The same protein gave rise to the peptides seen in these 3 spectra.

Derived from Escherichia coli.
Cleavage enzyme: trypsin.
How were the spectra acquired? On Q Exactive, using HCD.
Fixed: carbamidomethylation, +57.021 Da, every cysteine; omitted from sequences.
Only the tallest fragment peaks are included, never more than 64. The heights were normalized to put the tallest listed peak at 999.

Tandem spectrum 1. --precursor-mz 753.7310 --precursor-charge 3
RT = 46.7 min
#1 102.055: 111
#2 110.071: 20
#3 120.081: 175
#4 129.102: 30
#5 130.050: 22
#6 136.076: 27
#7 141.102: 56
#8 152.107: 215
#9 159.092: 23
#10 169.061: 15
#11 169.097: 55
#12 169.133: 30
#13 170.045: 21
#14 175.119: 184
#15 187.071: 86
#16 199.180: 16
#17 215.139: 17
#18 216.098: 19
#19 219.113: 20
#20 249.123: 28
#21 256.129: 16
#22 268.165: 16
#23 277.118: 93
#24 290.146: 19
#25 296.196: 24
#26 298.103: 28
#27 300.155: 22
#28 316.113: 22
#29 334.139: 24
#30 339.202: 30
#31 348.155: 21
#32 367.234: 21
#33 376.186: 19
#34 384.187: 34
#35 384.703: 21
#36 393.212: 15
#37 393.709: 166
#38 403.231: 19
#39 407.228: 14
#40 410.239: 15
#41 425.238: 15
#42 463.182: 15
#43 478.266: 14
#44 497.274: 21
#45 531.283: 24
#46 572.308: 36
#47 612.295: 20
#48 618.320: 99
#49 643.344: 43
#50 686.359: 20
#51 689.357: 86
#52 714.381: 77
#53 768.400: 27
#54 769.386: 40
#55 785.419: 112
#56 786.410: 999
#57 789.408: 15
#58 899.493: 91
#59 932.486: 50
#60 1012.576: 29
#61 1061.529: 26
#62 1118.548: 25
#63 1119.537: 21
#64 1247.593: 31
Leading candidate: FEVK(cr)AAAFEGELIPASQIDR [0.90]
Matched peaks:
* 102.055 = immonium E
* 120.081 = immonium F
* 141.102 = int PA-CO
* 169.061 = int EG-H2O
* 169.097 = int PA
* 175.119 = y1
* 187.071 = int EG
* 216.098 = int SQ
* 219.113 = int AF
* 249.123 = a2
* 256.129 = int PAS
* 268.165 = int K(cr)A
* 277.118 = b2
* 290.146 = y2
* 296.196 = int VK(cr)
* 298.103 = int EGE-H2O
* 300.155 = int GEL
* 316.113 = int EGE
* 334.139 = int FEG
* 339.202 = int K(cr)AA
* 348.155 = int AFE
* 367.234 = int VK(cr)A
* 376.186 = b3
* 384.187 = int PASQ
* 384.703 = b7-NH3++
* 393.212 = b7++
* 393.709 = y7++
* 403.231 = y3
* 407.228 = int EVK(cr)-H2O
* 410.239 = int K(cr)AAA
* 425.238 = int EVK(cr)
* 463.182 = int FEGE
* 497.274 = int PASQI
* 531.283 = y4
* 572.308 = b4
* 612.295 = int PASQID
* 618.320 = y5
* 643.344 = b5
* 689.357 = y6
* 714.381 = b6
* 769.386 = y7-NH3
* 785.419 = b7
* 786.410 = y7
* 899.493 = y8
* 932.486 = b8
* 1012.576 = y9
* 1061.529 = b9
* 1118.548 = b10
* 1247.593 = b11

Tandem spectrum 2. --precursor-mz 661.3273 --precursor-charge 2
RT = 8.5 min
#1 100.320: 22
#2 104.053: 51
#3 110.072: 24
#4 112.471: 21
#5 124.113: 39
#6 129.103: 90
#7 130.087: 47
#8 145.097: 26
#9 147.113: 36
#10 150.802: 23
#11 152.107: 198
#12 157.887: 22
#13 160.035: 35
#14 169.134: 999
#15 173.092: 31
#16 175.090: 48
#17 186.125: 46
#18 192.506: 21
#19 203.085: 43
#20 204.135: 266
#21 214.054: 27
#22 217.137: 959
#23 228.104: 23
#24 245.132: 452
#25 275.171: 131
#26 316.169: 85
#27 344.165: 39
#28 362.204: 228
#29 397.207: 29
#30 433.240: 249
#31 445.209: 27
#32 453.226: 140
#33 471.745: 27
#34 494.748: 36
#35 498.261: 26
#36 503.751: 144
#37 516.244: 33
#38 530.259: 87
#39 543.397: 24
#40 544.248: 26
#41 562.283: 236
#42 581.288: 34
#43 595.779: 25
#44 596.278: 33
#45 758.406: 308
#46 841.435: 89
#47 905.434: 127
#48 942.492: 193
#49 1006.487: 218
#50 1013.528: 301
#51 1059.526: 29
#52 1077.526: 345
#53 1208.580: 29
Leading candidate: LMATM(ox)K(cr)EASAGK [0.99]
Matched peaks:
* 104.053 = immonium M
* 129.103 = y1-H2O
* 130.087 = y1-NH3
* 145.097 = int AT-CO
* 147.113 = y1
* 173.092 = int AT
* 175.090 = int MA-CO
* 186.125 = y2-H2O
* 203.085 = int MA
* 204.135 = y2
* 217.137 = a2
* 245.132 = b2
* 275.171 = y3
* 316.169 = b3
* 344.165 = int M(ox)K(cr)
* 362.204 = y4
* 397.207 = int K(cr)EA
* 433.240 = y5
* 445.209 = b7++
* 453.226 = y8++
* 494.748 = y9-H2O++
* 503.751 = y9++
* 530.259 = y10-H2O++
* 544.248 = int M(ox)K(cr)EA
* 562.283 = y6
* 595.779 = y11-H2O++
* 596.278 = y11-NH3++
* 758.406 = y7
* 905.434 = y8
* 942.492 = y9-CH4SO
* 1006.487 = y9
* 1013.528 = y10-CH4SO
* 1059.526 = y10-H2O
* 1077.526 = y10
* 1208.580 = y11

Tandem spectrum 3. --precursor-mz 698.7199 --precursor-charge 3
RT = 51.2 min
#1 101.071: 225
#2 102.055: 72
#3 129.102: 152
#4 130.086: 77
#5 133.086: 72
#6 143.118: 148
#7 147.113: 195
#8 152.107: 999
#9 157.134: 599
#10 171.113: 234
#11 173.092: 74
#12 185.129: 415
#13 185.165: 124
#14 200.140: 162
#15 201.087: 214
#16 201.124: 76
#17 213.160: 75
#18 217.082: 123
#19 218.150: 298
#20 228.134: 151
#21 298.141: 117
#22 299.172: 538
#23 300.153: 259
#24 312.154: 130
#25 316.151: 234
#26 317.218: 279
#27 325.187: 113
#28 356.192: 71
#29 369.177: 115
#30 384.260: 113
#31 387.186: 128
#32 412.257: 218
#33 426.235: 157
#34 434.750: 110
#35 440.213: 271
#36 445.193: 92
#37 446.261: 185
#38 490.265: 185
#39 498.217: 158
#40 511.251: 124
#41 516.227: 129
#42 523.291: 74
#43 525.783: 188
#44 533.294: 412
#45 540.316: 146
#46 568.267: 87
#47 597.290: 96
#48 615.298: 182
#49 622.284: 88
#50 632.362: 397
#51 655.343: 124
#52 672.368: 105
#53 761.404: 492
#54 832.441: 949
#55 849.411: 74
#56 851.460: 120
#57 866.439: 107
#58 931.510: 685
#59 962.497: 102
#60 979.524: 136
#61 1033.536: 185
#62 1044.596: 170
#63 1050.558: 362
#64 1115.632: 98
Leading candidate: ALNLQDK(cr)QAIVAEVSEVAK [0.99]
Matched peaks:
* 101.071 = immonium Q
* 102.055 = immonium E
* 129.102 = y1-H2O
* 130.086 = y1-NH3
* 143.118 = int VA-CO
* 147.113 = y1
* 157.134 = a2
* 171.113 = int VA
* 173.092 = int AE-CO
* 185.129 = b2
* 185.165 = int IV-CO
* 200.140 = y2-H2O
* 201.087 = int AE
* 201.124 = y2-NH3
* 213.160 = int IV
* 217.082 = int SE
* 218.150 = y2
* 228.134 = int LN
* 298.141 = int EVS-H2O
* 299.172 = b3
* 312.154 = int DK(cr)
* 316.151 = int EVS
* 317.218 = y3
* 325.187 = int K(cr)Q
* 356.192 = int NLQ
* 384.260 = a4
* 387.186 = int AEVS
* 412.257 = b4
* 426.235 = b7++
* 440.213 = int QDK(cr)
* 445.193 = int EVSE
* 446.261 = y4
* 490.265 = b8++
* 511.251 = int DK(cr)QA
* 523.291 = b5-NH3
* 525.783 = b9++
* 533.294 = y5
* 540.316 = b5
* 632.362 = y6
* 655.343 = b6
* 761.404 = y7
* 832.441 = y8
* 851.460 = b7
* 931.510 = y9
* 962.497 = b8-NH3
* 979.524 = b8
* 1033.536 = b9-NH3
* 1044.596 = y10
* 1050.558 = b9
* 1115.632 = y11

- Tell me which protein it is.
  Large ribosomal subunit protein uL10 (rplJ, P0A7J5).

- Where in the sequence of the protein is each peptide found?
  ALNLQDKQAIVAEVSEVAK (2-20), FEVKAAAFEGELIPASQIDR (106-125), LMATMKEASAGK (139-150).

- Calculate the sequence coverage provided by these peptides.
  That is 51 of 165 residues, so 31%.